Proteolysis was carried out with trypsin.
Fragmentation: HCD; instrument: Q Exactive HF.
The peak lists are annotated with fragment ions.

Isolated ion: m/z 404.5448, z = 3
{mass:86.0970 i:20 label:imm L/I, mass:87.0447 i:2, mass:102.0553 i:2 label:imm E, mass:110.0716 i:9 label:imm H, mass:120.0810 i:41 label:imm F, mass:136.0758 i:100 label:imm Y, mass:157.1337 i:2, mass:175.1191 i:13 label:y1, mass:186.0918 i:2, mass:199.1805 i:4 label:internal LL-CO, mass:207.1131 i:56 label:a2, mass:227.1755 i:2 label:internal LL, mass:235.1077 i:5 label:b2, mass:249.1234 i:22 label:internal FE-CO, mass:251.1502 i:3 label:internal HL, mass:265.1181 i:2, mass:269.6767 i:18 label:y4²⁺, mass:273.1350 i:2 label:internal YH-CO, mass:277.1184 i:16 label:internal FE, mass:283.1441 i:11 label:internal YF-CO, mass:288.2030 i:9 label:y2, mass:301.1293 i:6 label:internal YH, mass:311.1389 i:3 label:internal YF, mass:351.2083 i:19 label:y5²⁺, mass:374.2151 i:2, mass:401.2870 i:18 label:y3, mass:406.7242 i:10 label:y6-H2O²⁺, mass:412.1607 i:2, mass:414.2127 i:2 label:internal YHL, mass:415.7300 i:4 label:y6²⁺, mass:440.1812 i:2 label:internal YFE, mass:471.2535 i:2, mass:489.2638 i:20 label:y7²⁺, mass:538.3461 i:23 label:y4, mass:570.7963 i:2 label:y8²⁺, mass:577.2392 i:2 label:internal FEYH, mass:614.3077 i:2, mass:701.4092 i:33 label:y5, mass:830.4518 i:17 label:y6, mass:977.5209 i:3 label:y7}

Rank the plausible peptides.
- AYFEYHLLR	secure

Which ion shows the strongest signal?
m/z 136.0758 represents imm Y, namely the immonium ion of tyrosine.